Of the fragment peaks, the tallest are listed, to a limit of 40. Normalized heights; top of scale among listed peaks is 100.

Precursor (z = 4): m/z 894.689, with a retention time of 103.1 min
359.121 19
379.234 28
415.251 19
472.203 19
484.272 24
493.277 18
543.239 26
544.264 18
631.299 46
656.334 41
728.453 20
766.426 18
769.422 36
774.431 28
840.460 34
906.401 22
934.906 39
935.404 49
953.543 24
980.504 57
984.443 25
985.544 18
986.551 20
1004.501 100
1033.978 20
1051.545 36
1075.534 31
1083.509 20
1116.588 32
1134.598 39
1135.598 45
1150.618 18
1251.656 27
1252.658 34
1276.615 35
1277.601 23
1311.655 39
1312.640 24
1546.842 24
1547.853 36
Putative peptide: AVSAGAQAIALGDADVVVVGGMESMSNAPYISHTMR
Posterior probability: 0.90
Other contenders: none found
PTMs: none | Elemental formula: C151H247N43O51S3 | Monoisotopic mass: 3574.7218 Da | Intensity explained: 49% | Backbone bonds with an ion: 15 of 35 | Neutral mass: 3574.727 Da | Order not fixed by the main ion series: A1-A8, G12-D15, G21-M25, S26-N27, P29-I31, H33-R36
Fragment ions: 359.12: int GDAD, 544.26: y4, 631.30: y5, 656.33: b8, 769.42: b9, 840.46: b10, 906.40: y16(2+), 934.91: y17(2+), 935.40: y17(2+) isotope, 953.54: b11, 984.44: y18(2+), 1004.50: y8, 1033.98: y19(2+), 1075.53: y9, 1083.51: y20(2+), 1276.62: y11, 1311.66: b15

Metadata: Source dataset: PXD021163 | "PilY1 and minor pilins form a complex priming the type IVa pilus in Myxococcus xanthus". Organism(s): Myxococcus xanthus DK 1622. Recorded for this sample: strain: DK1622 derivative. The digest was prepared with trypsin. The mass spectrometer was Q Exactive.